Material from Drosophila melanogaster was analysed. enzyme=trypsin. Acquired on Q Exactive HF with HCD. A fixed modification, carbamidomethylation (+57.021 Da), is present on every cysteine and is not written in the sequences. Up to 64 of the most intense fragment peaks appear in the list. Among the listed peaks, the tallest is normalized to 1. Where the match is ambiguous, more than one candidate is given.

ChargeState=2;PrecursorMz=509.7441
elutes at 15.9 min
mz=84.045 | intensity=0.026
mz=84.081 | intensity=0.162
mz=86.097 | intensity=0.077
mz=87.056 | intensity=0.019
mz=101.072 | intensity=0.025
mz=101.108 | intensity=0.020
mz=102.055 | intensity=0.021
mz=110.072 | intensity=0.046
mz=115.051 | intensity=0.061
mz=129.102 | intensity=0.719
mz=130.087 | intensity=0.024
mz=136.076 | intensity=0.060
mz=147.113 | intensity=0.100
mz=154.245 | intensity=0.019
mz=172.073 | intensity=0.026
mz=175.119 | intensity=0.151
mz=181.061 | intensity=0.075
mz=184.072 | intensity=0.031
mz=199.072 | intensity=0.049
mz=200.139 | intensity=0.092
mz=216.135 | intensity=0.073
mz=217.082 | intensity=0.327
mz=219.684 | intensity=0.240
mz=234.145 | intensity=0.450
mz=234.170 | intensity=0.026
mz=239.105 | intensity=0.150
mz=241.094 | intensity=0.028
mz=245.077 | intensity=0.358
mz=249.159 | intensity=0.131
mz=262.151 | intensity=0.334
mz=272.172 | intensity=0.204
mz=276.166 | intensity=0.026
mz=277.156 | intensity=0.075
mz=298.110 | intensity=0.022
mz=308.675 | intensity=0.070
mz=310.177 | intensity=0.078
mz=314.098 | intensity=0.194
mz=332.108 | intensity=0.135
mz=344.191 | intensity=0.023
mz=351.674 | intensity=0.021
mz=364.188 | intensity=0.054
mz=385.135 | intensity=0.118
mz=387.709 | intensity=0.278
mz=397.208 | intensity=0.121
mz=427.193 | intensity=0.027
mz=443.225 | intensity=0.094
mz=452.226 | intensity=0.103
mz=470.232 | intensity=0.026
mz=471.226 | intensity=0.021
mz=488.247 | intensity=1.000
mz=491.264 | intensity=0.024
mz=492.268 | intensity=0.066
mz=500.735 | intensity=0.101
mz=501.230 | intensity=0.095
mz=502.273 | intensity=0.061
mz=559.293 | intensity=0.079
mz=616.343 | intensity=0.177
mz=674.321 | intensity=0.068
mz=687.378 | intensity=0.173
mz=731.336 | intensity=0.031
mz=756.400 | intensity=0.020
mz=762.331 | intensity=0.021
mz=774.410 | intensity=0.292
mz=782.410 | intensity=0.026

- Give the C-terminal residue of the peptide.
  Arginine (R).

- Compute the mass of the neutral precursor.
  By the relation M = (m/z − 1.00728) × 2, M is 1017.474 Da.

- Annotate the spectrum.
  imm(E-H2O) (84.05); imm(K-NH3) (84.08); imm(K) (101.11); imm(E) (102.06); y1 (175.12); int(AK) (200.14); a2 (217.08); b2 (245.08); y2 (262.15); y5(2+) (308.68); b3-H2O (314.10); b3 (332.11); y6(2+) (344.19); b4-H2O (385.14); y7(2+) (387.71); y8-H2O(2+) (443.23); y8(2+) (452.23); y4-H2O (470.23); y4 (488.25); precursor-H2O(2+) (500.74); precursor-NH3(2+) (501.23); y5 (616.34); y6 (687.38); y7-H2O (756.40); y7 (774.41)

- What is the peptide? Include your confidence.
  #1 DESAKPESR [99%]